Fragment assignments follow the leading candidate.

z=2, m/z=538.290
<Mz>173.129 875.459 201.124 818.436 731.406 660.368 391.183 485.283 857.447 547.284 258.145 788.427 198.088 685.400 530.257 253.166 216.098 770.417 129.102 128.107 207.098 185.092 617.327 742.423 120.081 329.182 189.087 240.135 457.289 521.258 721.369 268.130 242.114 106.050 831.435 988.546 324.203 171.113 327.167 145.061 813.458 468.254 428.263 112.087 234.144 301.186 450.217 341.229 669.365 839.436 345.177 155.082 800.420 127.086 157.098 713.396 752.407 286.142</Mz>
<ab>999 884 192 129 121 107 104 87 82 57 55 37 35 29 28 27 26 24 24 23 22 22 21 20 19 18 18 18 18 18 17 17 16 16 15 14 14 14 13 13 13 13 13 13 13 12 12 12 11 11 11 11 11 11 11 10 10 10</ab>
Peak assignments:
106.050,y(1)
207.098,y(2)
391.183,y(4)
547.284,y(5)
660.368,y(6)
731.406,y(7)
818.436,y(8)
875.459,y(9)
988.546,y(10)
201.124,b(2)
258.145,b(3)
345.177,b(4)
685.400,b(7)
189.087,y(2)-H2O
530.257,y(5)-NH3
713.396,y(7)-H2O
800.420,y(8)-H2O
857.447,y(9)-H2O
240.135,b(3)-H2O
327.167,b(4)-H2O
173.129,a(2)
145.061,internal GS
157.098,internal PS-CO
171.113,internal LG
185.092,internal PS
198.088,internal GSA-H2O
216.098,internal GSA
268.130,internal PST-H2O
286.142,internal PST
329.182,internal LGSA
341.229,internal ALR
428.263,internal SALR
112.087,immonium R-NH3
Leading candidate: SLGSALRPSTS, probability 0.99
Mods: none
Molecular formula: C44H78N14O17
Intensity explained: 86%
Cleavages seen: 9 of 10
Source protein: Vimentin (VIM, P08670)
Protein positions: 39-49
Protein's organism: Homo sapiens
Observed mass: 1074.565 Da
Order not fixed by the main ion series: P8-S9

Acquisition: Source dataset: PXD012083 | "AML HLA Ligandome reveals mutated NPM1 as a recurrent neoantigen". Organism(s): Homo sapiens. Sample conditions: material: peripheral blood mononuclear cells; clinical group: acute myeloid leukemia; extract: HLA-bound peptides (immunoprecipitation). Digestion: none; peptides measured without protease treatment. The fragments were produced by HCD.